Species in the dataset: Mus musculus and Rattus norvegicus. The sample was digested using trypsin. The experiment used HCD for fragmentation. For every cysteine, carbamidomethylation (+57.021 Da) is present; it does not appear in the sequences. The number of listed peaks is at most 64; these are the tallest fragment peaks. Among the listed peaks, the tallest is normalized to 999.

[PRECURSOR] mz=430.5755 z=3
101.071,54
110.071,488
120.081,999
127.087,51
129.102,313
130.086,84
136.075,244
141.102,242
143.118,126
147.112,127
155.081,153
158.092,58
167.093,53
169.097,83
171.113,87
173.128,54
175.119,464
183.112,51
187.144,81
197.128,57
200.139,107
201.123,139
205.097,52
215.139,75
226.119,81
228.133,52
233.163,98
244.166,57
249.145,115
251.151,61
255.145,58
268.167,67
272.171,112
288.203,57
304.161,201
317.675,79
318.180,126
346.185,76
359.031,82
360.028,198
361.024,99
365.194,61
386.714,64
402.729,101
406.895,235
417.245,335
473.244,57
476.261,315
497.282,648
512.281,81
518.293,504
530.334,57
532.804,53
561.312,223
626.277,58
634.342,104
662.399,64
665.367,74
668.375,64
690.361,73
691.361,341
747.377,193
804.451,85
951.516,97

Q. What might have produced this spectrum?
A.
1) APGIFLGHPQPR	secure, 99%

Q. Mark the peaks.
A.
120.08,imm. F
497.28,y(4)
110.07,imm. H
175.12,y(1)
691.36,y(6)
476.26,y(8)++
141.10,a(2)
406.90,y(11)+++
561.31,y(10)++
155.08,int(PG)
318.18,int(GIF)
143.12,int(GI-CO)
249.15,y(4)++
272.17,y(2)
634.34,y(5)
402.73,y(7)++
951.52,y(8)
171.11,int(GI)
804.45,y(7)
169.10,b(2)
226.12,b(3)
317.68,y(5)++
346.19,y(6)++
268.17,int(PGI)
158.09,y(1)-NH3
255.15,y(2)-NH3
101.07,imm. Q
532.80,y(9)++
127.09,int(PG-CO)